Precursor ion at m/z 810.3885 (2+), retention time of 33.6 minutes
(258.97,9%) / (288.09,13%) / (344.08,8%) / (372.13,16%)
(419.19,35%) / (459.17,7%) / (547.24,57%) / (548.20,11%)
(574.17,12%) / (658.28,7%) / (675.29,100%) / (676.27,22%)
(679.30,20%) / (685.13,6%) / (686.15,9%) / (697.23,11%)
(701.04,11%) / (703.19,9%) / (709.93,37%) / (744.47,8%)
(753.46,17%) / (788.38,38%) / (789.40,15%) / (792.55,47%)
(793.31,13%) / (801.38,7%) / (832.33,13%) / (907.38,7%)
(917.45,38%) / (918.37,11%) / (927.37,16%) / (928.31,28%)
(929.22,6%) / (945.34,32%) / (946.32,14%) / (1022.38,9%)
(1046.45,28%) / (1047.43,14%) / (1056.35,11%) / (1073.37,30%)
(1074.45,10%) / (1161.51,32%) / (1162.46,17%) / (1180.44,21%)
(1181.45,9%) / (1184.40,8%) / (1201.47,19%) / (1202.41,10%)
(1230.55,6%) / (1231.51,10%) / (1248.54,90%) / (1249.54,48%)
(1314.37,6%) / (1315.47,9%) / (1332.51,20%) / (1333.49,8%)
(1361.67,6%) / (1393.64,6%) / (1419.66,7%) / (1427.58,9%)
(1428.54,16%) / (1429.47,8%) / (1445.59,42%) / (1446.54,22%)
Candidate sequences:
  NSGLSDEEIQQMIR (confidence 0.99)
Modified residues: none
Theoretical neutral mass: 1618.7621 Da
Precursor error: +0.2 ppm
Matched intensity: 87%
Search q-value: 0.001
Specificity: one end was not made by the enzyme
Peak annotations:
258.97  b3
288.09  y2
344.08  a4
372.13  b4
419.19  y3
459.17  b5
547.24  y4
548.20  y4 isotope
574.17  b6
658.28  y5-17
675.29  y5
676.27  y5 isotope
685.13  b7-18
686.15  b7-17
703.19  b7
709.93  y12^2
744.47  y13-18^2
753.46  y13^2
788.38  y6
789.40  y6 isotope
801.38  parent-18^2
832.33  b8
917.45  y7
918.37  y7 isotope
927.37  b9-18
928.31  b9-17
929.22  b9-17 isotope
945.34  b9
946.32  b9 isotope
1046.45  y8
1047.43  y8 isotope
1056.35  b10-17
1073.37  b10
1074.45  b10 isotope
1161.51  y9
1162.46  y9 isotope
1184.40  b11-17
1201.47  b11
1202.41  b11 isotope
1230.55  y10-18
1231.51  y10-17
1248.54  y10
1249.54  y10 isotope
1314.37  b12-18
1315.47  b12-17
1332.51  b12
1333.49  b12 isotope
1361.67  y11
1427.58  b13-18
1428.54  b13-17
1429.47  b13-17 isotope
1445.59  b13
1446.54  b13 isotope

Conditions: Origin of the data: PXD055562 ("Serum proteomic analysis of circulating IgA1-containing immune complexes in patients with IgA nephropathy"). Conditions of this sample: organism: Homo sapiens; material: blood serum; extract: polymeric IgA1 fraction. Cleaved with trypsin. Spectrometer: LTQ Orbitrap Velos. MS2 resolution: low (0.5 m/z tolerance).